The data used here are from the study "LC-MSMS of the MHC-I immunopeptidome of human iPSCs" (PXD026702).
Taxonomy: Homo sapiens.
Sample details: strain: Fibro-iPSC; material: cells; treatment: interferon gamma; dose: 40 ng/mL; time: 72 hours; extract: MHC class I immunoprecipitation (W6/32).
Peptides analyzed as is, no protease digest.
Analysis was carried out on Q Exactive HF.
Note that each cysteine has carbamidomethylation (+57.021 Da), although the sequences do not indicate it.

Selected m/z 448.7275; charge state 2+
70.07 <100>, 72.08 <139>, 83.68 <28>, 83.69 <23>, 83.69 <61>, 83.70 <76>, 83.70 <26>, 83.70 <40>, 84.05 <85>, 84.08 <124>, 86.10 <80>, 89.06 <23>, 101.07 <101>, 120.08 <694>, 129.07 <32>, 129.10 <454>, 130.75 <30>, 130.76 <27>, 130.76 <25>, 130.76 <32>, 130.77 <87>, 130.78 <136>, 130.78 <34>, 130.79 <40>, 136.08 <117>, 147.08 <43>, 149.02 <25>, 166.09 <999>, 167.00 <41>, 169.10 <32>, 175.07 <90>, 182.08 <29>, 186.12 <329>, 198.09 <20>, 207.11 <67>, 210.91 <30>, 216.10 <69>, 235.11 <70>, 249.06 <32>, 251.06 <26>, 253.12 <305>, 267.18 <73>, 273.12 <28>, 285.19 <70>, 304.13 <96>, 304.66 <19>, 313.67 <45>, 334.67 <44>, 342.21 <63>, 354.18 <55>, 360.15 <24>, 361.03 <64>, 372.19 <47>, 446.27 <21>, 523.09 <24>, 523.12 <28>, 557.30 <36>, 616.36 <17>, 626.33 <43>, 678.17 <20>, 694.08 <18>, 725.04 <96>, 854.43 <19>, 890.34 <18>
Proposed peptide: GKVGSQSSF
Confidence: 0.99
Mods: none
Share of listed intensity explained: 61%
Source protein: Dual specificity protein phosphatase 16 (DUSP16, Q9BY84)
Residues: 647-655
Residues whose order the peaks leave open: G1-K2, S5-Q6
Fragment matches: 72.08 is Imm-V, 84.05 is Imm-Q-NH3, 84.08 is Imm-K-NH3, 101.07 is Imm-Q, 120.08 is Imm-F, 147.08 is int. SS-CO, 166.09 is y1, 169.10 is b2-NH3, 175.07 is int. SS, 186.12 is b2, 198.09 is int. SQ-H2O, 216.10 is int. SQ, 235.11 is y2-H2O, 253.12 is y2, 267.18 is b3-H2O, 273.12 is int. GSQ, 285.19 is b3, 313.67 is b7-H2O++, 342.21 is b4, 360.15 is int. GSQS, 372.19 is int. VGSQ, 557.30 is b6, 626.33 is b7-H2O